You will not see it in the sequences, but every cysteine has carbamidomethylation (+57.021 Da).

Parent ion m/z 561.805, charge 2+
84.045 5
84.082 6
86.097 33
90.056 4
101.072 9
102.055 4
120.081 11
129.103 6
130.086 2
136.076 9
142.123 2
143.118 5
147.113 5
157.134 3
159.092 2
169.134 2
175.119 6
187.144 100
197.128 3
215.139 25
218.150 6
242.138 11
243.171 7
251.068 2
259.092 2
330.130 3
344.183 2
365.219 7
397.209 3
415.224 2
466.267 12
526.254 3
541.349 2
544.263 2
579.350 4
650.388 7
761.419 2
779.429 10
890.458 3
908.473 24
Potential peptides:
#1 TLEEAITFAK (99%)
Theoretical neutral mass: 1121.5968 Da
Bonds covered: 8 of 9
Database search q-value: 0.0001
Taxon: Myxococcus xanthus
Measured neutral mass: 1121.595 Da
Peak annotations:
84.045 5 E-H2O immonium
84.082 6 K-NH3 immonium
86.097 33 L/I immonium
90.056 4 unknown
101.072 9 unknown
102.055 4 E immonium
120.081 11 F immonium
129.103 6 y1-H2O
130.086 2 y1-NH3
136.076 9 unknown
142.123 2 unknown
143.118 5 unknown
147.113 5 y1
157.134 3 unknown
159.092 2 unknown
169.134 2 unknown
175.119 6 unknown
187.144 100 a2
197.128 3 b2-H2O
215.139 25 b2
218.150 6 y2
242.138 11 unknown
243.171 7 unknown
251.068 2 unknown
259.092 2 internal EE
330.130 3 internal EEA
344.183 2 b3
365.219 7 y3
397.209 3 unknown
415.224 2 unknown
466.267 12 y4
526.254 3 b5-H2O
541.349 2 unknown
544.263 2 b5
579.350 4 y5
650.388 7 y6
761.419 2 y7-H2O
779.429 10 y7
890.458 3 y8-H2O
908.473 24 y8

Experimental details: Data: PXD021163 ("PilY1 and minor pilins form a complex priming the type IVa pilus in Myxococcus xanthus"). Sample from Myxococcus xanthus DK 1622. Proteolysis: trypsin. The instrument was Q Exactive.